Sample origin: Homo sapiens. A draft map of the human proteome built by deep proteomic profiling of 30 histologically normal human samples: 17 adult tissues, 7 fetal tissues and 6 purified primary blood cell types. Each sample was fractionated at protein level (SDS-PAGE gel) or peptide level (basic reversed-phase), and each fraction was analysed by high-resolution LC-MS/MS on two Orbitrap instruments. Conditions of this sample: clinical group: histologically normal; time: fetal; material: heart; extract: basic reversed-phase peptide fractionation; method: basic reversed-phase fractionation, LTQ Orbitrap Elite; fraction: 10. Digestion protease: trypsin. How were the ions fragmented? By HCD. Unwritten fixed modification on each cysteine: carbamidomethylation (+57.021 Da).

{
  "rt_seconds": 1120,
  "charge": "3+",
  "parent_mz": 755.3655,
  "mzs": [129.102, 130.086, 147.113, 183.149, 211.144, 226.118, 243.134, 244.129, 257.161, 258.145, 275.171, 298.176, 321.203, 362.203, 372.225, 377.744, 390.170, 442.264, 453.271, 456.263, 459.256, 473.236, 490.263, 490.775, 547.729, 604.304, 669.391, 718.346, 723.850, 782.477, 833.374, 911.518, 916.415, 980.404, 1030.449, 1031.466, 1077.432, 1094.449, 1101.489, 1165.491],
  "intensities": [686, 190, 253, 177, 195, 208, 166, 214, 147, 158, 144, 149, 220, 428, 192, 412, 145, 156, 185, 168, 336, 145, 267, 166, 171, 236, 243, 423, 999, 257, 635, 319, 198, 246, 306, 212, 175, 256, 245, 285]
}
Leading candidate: DKKSPLIESTANM[Oxidation]DNNQSQK
Chance of being right: 0.99
Mods: oxidation on M13; Molecular formula: C91H154N28O37S; Calculated monoisotopic mass: 2263.0750 Da; Source protein: Protein phosphatase 1 regulatory subunit 12A (PPP1R12A, O14974)
Assignments: 129.102: y1-H2O+, 130.086: y1-NH3+, 147.113: y1+, 183.149: int. PL-CO, 211.144: int. PL, 226.118: b2-H2O+, 243.134: int. IE, 244.129: b2+, 257.161: y2-H2O+, 258.145: y2-NH3+, 275.171: y2+, 298.176: int. SPL, 362.203: y3+, 372.225: b3+, 453.271: int. PLIE, 456.263: b8++, 459.256: b4+, 473.236: y4-NH3+, 490.263: y4+, 490.775: b9-H2O++, 547.729: y9++, 604.304: y5+, 669.391: b6+, 718.346: y6+, 782.477: b7+, 833.374: y7+, 911.518: b8+, 916.415: y8-CH4SO+, 980.404: y8+, 1030.449: y9-CH4SO+, 1077.432: y9-NH3+, 1094.449: y9+, 1101.489: y10-CH4SO+, 1165.491: y10+